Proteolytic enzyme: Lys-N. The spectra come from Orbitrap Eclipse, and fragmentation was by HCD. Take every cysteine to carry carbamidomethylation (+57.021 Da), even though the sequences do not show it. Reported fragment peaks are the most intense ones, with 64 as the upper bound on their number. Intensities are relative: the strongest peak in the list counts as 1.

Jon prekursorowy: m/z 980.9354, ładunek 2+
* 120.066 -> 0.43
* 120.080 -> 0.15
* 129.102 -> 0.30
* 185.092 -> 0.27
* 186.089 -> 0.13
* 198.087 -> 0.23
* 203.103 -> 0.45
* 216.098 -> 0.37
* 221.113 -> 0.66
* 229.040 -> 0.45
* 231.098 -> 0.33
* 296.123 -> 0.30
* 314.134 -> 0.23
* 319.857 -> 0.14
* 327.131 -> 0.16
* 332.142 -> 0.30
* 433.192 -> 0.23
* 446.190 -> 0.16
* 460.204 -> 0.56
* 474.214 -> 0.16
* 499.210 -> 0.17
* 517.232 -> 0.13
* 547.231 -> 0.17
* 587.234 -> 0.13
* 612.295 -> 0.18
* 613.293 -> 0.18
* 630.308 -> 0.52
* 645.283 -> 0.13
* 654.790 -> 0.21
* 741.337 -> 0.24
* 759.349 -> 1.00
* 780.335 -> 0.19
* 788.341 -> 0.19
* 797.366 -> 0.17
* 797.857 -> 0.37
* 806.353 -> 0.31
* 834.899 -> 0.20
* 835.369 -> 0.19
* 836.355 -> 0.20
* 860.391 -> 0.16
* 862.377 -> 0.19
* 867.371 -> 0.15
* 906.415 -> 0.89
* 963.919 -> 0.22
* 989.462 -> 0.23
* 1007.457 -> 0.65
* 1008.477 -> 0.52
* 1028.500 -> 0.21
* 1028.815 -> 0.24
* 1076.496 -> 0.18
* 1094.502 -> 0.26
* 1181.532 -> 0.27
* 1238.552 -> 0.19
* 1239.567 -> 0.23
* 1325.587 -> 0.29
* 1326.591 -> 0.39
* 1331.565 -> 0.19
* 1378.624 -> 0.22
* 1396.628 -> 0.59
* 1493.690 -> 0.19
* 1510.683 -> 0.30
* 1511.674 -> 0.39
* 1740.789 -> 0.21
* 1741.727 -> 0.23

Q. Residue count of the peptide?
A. The peptide has 19 residues.

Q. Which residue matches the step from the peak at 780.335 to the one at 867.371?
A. Subtraction gives 87.036, which matches the residue mass of serine (S) (87.032).

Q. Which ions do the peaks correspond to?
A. 120.066 y1, 120.080 immonium F, 186.089 AN internal, 198.087 NT-H2O internal, 203.103 y2-H2O, 216.098 NT internal, 221.113 y2, 231.098 TE internal, 332.142 y3-H2O, 433.192 y4-H2O, 446.190 NTET internal, 460.204 b4, 499.210 b5-H2O, 517.232 b5, 547.231 y5-H2O, 612.295 b6-H2O, 613.293 b6-NH3, 630.308 b6, 654.790 b13-NH3++, 741.337 b7-H2O, 759.349 b7, 780.335 y8, 797.366 b16-H2O++, 797.857 b16-NH3++, 806.353 b16++, 862.377 b17-NH3++, 867.371 y9, 906.415 b8, 989.462 b9-H2O, 1007.457 b9, 1076.496 b10-H2O, 1094.502 b10, 1181.532 b11, 1238.552 b12, 1325.587 b13, 1326.591 b13 isotope, 1331.565 y13, 1378.624 b14-H2O, 1396.628 b14, 1510.683 b15, 1511.674 b15 isotope

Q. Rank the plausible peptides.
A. KSEN[Deamidated]GLEFTSSGSANTETT (near certain)

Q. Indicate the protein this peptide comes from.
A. Non-selective voltage-gated ion channel VDAC1 (VDAC1, P21796), residues 34 to 52.

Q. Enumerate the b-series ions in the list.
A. b4, b5, b6, b7, b8, b9, b10, b11, b12, b13, b14, b15 and b16.

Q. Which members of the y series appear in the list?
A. y1, y2, y8, y9 and y13.